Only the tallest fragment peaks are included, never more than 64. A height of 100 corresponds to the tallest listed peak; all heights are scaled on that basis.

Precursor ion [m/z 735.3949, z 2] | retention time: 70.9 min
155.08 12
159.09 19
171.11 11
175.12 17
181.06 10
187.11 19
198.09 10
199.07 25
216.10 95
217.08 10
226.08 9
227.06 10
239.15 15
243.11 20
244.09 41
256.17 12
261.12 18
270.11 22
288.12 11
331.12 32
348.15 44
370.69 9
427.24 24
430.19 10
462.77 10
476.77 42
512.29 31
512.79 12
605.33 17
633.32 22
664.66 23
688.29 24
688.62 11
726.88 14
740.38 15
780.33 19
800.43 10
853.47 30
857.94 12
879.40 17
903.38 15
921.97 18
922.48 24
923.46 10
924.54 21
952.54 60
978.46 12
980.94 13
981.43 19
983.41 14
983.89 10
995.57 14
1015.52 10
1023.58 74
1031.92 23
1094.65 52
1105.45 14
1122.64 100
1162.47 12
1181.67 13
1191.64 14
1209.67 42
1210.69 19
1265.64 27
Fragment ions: y2 +QN 261.12, y3 +S 348.15, b2 +VR 256.17, b6 740.38, b6++ 370.69, b7 +I 853.47, b7++ 427.24, b8 +V 952.54, b8++ 476.77, b9 +A 1023.58, b9++ 512.29, b10 +V 1122.64, b11 +S 1209.67, b11++ 605.33, y2-H2O 243.11, y2-NH3 244.09, y3-NH3 331.12, y4-NH3 430.19, b2-NH3 239.15, a8 924.54, a9 995.57, a10 1094.65, parent-NH3++ 726.88, internal-VA 171.11, internal-VS 187.11, internal-SQ-H2O 198.09, internal-SQ 216.10
Assignment: VRPLNC[Carbamidomethyl]IVAVSQN
Posterior probability: 0.99
Molecular formula: C62H108N20O19S; Theoretical neutral mass: 1468.7820 Da; Bond coverage: 7 of 12; Source protein: Dihydrofolate reductase (DHFR, Q2MH30); Termini: one end was not made by the enzyme; Stretches of unproven order: V1-R2, P3-C6, Q12-N13

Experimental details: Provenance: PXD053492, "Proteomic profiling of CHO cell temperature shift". The sample originates from Cricetulus griseus. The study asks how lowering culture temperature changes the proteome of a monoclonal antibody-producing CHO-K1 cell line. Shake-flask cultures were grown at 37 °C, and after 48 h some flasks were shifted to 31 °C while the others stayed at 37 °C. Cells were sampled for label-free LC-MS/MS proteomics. Conditions of this sample: strain: CHO-K1 (monoclonal antibody producing); material: cells; medium: SFM-II; treatment: temperature shift to 31 °C. enzyme=trypsin. Tandem mass spectra were obtained on Orbitrap Eclipse by means of HCD fragmentation.